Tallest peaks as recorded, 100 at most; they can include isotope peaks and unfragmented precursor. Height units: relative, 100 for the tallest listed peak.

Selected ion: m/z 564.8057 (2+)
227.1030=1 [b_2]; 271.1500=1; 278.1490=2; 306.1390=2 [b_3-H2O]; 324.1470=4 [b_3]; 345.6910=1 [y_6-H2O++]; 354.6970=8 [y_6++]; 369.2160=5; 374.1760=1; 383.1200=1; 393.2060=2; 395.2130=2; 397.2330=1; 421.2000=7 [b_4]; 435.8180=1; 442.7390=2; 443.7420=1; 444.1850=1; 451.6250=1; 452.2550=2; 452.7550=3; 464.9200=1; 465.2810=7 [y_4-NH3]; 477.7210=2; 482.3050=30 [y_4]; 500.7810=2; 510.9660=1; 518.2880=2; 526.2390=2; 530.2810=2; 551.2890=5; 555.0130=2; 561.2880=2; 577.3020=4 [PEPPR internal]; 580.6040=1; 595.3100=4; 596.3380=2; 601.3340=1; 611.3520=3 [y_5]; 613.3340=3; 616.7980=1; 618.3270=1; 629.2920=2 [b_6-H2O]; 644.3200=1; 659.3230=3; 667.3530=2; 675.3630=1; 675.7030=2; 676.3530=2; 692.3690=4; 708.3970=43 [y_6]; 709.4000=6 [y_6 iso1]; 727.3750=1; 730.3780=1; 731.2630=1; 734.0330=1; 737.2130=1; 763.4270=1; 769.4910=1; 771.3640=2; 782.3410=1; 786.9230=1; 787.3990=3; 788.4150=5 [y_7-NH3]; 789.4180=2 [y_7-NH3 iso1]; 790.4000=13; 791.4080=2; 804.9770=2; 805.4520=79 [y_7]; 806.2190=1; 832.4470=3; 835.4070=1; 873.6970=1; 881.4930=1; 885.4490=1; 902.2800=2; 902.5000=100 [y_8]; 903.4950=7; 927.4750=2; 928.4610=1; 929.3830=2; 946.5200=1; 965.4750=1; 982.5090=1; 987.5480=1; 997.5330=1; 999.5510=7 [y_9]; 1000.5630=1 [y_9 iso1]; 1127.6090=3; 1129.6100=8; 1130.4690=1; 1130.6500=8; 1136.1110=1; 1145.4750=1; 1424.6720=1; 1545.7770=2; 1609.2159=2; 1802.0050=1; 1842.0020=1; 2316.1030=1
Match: EPPPPEPPRI, 0.99
Mods: none
Calculated mass: 1127.5975 Da
Precursor mass error: -0.6 ppm
Matched intensity: 65%
Bonds covered: 6 of 9
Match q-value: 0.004
From protein: CD99 antigen-like protein 2 (Cd99l2, Q8BIF0)
Residues: 228-237
Measured neutral mass: 1127.597 Da
Order not shown by the fragments: P7-I10

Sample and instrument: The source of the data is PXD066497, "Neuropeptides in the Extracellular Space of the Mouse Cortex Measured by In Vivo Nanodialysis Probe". Taxon: Mus musculus. Neuropeptides in the extracellular space of mouse primary somatosensory cortex were sampled in vivo with a membrane-free silicon nanodialysis probe and analysed by LC-MS (DDA-PASEF discovery, PRM-PASEF targeted). Somatosensory cortex tissue extracts were analysed by DDA to build a spectral library and to compare peptides with local mRNA expression. The spectra come from peptides that were not subjected to protease digestion. Source instrument: timsTOF Pro.